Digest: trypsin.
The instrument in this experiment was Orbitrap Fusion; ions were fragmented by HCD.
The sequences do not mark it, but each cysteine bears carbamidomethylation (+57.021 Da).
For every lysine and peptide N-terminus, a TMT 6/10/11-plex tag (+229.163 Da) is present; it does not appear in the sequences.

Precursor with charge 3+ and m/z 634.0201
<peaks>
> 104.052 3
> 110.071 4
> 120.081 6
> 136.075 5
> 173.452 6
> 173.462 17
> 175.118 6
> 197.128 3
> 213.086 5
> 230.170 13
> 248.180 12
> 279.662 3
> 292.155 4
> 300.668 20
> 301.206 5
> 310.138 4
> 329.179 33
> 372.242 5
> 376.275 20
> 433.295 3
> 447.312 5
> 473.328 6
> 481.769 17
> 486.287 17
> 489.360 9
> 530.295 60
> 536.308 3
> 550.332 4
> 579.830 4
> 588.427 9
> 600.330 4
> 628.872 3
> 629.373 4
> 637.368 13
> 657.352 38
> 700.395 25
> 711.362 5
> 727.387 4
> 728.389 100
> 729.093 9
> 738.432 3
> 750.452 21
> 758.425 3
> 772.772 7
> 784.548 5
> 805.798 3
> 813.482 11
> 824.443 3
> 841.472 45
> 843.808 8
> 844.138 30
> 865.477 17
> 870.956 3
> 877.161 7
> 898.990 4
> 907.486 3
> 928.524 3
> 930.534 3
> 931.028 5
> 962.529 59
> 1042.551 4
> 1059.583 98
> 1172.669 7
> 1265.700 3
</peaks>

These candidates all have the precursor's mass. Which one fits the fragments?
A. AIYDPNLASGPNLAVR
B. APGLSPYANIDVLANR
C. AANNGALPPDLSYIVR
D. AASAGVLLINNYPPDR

Answer: C
b and y ions matched: 2 for A, 2 for B, 17 for C and 4 for D.

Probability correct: 99%
Peak annotations: 136.075 Imm-Y, 175.118 y1+, 213.086 int PD, 230.170 intact tag, 301.206 b1+, 310.138 int PPD, 372.242 b2+, 481.769 y8++, 486.287 b3+, 530.295 y9++, 550.332 y4+, 600.330 b4+, 637.368 y5+, 657.352 b5+, 700.395 a6+, 711.362 b6-NH3+, 728.389 b6+, 750.452 y6+, 813.482 a7+, 824.443 b7-NH3+, 841.472 b7+, 865.477 y7+, 962.529 y8+, 1042.551 y9-NH3+, 1059.583 y9+, 1172.669 y10+